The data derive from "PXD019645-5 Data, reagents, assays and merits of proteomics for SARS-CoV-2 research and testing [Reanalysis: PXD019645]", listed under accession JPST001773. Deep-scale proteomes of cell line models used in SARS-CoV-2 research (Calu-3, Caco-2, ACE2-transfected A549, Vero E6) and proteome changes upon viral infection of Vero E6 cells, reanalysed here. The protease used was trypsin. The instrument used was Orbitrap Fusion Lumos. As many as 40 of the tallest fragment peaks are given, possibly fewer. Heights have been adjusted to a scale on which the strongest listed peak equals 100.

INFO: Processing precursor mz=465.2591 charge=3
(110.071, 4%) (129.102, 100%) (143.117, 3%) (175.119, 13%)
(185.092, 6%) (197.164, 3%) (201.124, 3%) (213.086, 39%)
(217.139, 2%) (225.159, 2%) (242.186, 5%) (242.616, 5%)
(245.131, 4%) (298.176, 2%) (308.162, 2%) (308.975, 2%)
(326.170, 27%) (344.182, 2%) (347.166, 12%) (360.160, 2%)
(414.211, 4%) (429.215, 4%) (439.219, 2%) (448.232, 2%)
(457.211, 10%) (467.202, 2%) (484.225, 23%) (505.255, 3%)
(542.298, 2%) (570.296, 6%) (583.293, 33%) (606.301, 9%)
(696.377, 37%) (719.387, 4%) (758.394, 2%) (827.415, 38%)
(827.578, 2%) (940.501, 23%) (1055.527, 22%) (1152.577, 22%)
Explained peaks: 175.12 [y1], 347.17 [y3], 484.23 [y4], 242.62 [y4 2+], 583.29 [y5], 696.38 [y6], 827.42 [y7], 414.21 [y7 2+], 940.50 [y8], 1055.53 [y9], 1152.58 [y10], 242.19 [b2], 467.20 [y4-NH3], 225.16 [b2-NH3], 185.09 [PD-CO internal], 213.09 [PD internal], 245.13 [IM internal], 326.17 [PDI internal], 360.16 [DIM internal], 457.21 [PDIM internal], 570.30 [PDIMI internal], 110.07 [immonium H]
Leading candidate: LKPDIMIVHGDR [99%]
Calculated monoisotopic mass: 1392.7548 Da | Mass error: +0.5 ppm | Cleavages seen: 9 of 11 | Precursor neutral mass: 1392.755 Da | Stretches of unproven order: L1-K2, G10-D11